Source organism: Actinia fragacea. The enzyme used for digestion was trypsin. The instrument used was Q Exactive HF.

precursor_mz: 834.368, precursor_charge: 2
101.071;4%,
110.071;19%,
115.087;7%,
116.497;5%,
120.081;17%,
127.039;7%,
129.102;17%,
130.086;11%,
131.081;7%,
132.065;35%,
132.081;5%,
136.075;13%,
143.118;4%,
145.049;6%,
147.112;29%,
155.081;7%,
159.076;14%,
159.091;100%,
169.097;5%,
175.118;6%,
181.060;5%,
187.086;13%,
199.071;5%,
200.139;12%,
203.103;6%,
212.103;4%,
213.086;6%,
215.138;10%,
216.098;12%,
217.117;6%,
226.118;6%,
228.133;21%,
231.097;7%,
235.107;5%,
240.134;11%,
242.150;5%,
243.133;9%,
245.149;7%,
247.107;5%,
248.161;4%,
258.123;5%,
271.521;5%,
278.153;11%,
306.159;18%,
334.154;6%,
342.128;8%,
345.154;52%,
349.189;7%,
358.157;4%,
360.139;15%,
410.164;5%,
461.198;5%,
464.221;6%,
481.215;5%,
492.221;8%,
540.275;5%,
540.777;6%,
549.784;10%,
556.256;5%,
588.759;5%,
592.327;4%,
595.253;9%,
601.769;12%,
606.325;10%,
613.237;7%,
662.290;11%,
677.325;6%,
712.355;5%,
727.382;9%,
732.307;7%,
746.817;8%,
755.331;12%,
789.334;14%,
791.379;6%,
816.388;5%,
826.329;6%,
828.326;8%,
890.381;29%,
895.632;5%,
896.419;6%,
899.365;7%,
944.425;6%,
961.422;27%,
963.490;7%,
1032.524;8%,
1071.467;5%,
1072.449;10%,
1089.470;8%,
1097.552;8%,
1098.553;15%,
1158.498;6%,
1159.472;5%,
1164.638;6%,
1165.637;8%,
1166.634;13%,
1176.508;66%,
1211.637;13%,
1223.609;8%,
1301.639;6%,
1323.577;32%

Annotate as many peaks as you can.
147.112: y_1 +K
278.153: y_2 +M
349.189: y_3 +A
464.221: y_4 +D
595.253: y_5 +M
732.307: y_6 +H
789.334: y_7 +G
890.381: y_8 +T
961.422: y_9 +A
481.215: y_9++
1089.470: y_10 +Q
1176.508: y_11 +S
588.759: y_11++
1323.577: y_12 +F
662.290: y_12++
755.331: y_13++ +W
159.076: b_2 +SA
345.154: b_3 +W
492.221: b_4 +F
129.102: y_1-H2O
130.086: y_1-NH3
1071.467: y_10-H2O
1072.449: y_10-NH3
1158.498: y_11-H2O
1159.472: y_11-NH3
746.817: y_13-NH3++
131.081: a_2
216.098: internal SQ
235.107: internal FS
258.123: internal AW
306.159: internal WF-CO
334.154: internal WF
101.071: imm Q
110.071: imm H
120.081: imm F
159.091: imm W

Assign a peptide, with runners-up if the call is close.
SAWFSQATGHMDAMK
Estimated confidence: 0.99

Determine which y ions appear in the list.
y1, y2, y3, y4, y5, y6, y7, y8, y9, y10, y11, y12 and y13.

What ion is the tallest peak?
That peak, m/z 159.091, is imm W: the immonium ion of tryptophan.

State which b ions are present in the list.
b2, b3 and b4.

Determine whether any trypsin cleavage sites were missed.
None.